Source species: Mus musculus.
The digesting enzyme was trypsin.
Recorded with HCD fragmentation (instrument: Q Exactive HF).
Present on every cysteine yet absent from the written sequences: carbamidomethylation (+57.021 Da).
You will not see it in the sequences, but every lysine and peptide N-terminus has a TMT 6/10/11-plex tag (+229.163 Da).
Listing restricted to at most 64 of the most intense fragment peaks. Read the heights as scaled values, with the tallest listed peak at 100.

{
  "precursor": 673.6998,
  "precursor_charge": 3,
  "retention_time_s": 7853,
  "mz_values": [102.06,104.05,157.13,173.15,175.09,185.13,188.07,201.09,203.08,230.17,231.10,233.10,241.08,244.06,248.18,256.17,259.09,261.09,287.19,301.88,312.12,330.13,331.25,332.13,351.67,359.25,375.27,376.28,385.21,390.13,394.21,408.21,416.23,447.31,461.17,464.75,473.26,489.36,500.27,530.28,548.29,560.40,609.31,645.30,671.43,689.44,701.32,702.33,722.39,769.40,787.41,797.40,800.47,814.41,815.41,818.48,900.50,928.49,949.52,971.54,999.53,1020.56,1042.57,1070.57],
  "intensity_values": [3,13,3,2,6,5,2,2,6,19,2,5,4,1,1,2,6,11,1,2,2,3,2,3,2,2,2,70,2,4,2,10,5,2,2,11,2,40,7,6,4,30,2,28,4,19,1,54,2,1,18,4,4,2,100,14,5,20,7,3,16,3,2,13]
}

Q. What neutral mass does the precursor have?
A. Neutral mass = 3 × (m/z − 1.00728) = 2018.078 Da.

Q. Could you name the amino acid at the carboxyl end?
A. K (lysine).

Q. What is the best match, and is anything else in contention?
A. GEGGN(deam)GLLAAMEEAIK
Reliability: 99%

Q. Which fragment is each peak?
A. 102.06 -> immonium E, 104.05 -> immonium M, 157.13 -> int. LA-CO, 175.09 -> int. AM-CO, 185.13 -> int. LA, 201.09 -> int. EA, 203.08 -> int. AM, 230.17 -> whole tag, 231.10 -> int. EE-CO, 233.10 -> int. ME-CO, 241.08 -> int. EE-H2O, 256.17 -> int. LAA, 259.09 -> int. EE, 261.09 -> int. ME, 287.19 -> b(1), 312.12 -> int. EEA-H2O, 330.13 -> int. EEA, 332.13 -> int. AME, 359.25 -> y(1)-NH3, 376.28 -> y(1), 390.13 -> int. MEE, 416.23 -> b(2), 461.17 -> int. AMEE, 473.26 -> b(3), 489.36 -> y(2), 530.28 -> b(4), 560.40 -> y(3), 645.30 -> b(5), 671.43 -> y(4)-H2O, 689.44 -> y(4), 702.33 -> b(6), 787.41 -> a(7), 797.40 -> b(7)-H2O, 800.47 -> y(5)-H2O, 815.41 -> b(7), 818.48 -> y(5), 900.50 -> a(8), 928.49 -> b(8), 949.52 -> y(6), 971.54 -> a(9), 999.53 -> b(9), 1020.56 -> y(7), 1042.57 -> a(10), 1070.57 -> b(10)

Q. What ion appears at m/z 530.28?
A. The ion b(4) accounts for m/z 530.28: the first 4 residues (GEGG), charge 1+.

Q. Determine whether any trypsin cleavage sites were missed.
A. Missed cleavages: none.